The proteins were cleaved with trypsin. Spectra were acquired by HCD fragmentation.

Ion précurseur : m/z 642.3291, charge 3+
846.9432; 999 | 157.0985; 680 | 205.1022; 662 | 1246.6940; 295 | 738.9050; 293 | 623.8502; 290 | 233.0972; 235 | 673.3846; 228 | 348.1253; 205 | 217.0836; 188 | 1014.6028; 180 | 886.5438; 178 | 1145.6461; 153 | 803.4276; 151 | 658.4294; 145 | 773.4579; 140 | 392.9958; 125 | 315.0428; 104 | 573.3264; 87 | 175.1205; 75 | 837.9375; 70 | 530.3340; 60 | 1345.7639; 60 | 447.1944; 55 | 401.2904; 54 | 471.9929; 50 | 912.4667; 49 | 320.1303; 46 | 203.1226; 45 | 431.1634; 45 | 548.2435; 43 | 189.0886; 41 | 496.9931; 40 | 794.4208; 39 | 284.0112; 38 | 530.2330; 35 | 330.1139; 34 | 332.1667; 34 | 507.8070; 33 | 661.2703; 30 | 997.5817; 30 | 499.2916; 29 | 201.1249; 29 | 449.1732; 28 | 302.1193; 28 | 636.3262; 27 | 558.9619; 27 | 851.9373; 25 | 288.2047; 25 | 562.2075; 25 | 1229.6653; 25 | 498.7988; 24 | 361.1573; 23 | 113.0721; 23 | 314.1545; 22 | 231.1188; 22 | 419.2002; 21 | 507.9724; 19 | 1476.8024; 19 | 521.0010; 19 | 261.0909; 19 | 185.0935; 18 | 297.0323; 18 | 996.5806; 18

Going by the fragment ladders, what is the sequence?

The neutral mass is 1923.965 Da for the 3+ precursor at m/z 642.3291.

Stepping through the y ions from the C-terminus, beginning from water plus a proton (19.018):
y1 175.1205: +156.1027 = R
y2 288.2047: +113.0842 = L/I
y3 401.2904: +113.0857 = L/I
y4 530.3340: +129.0436 = E
y5 658.4294: +128.0954 = K
y6 773.4579: +115.0285 = D
y7 886.5438: +113.0859 = L/I
y8 1014.6028: +128.0590 = Q
y9 1145.6461: +131.0433 = M
y10 1246.6940: +101.0479 = T
y11 1345.7639: +99.0699 = V
y12 1476.8024: +131.0385 = M
Taking the last y ion from MH+ leaves 448.17 = unidentified residues

Beginning at a proton (1.007), read the b ions from the N-terminus:
b2 233.0972: +232.0899 = possibly M + T
b3 320.1303: +87.0331 = S
b4 449.1732: +129.0429 = E

The steps fix <gap 232.0899>SEMVTMQLDKELLR, where a mass stands for residues that they leave open. Any L could be I.

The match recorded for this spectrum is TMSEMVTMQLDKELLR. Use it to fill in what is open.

The gap of 232.0899 is TM, calculated 232.088.
Peptide mass: 1923.947 Da (calculated).

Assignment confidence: 99%
Labelled peaks: 846.9432 [y14++], 205.1022 [a2], 1246.6940 [y10], 738.9050 [y12++], 623.8502 [y10++], 233.0972 [b2], 673.3846 [y11++], 348.1253 [MSE internal], 217.0836 [SE internal], 1014.6028 [y8], 886.5438 [y7], 1145.6461 [y9], 803.4276 [y13++], 658.4294 [y5], 773.4579 [y6], 573.3264 [y9++], 175.1205 [y1], 837.9375 [y14-H2O++], 530.3340 [y4], 1345.7639 [y11], 447.1944 [SEMV internal], 401.2904 [y3], 912.4667 [y15++], 320.1303 [b3], 203.1226 [MV-CO internal], 431.1634 [b4-H2O], 189.0886 [SE-CO internal], 794.4208 [y13-H2O++], 330.1139 [MSE-H2O internal], 332.1667 [MVT internal], 507.8070 [y8++], 661.2703 [b6-H2O], 997.5817 [y8-NH3], 499.2916 [y8-NH3++], 201.1249 [VT internal], 449.1732 [b4], 302.1193 [b3-H2O], 636.3262 [precursor-H2O+++], 288.2047 [y2], 562.2075 [b5-H2O], 1229.6653 [y10-NH3], 498.7988 [y8-H2O++], 361.1573 [TMQ internal], 314.1545 [MVT-H2O internal], 231.1188 [MV internal], 1476.8024 [y12], 261.0909 [EM internal]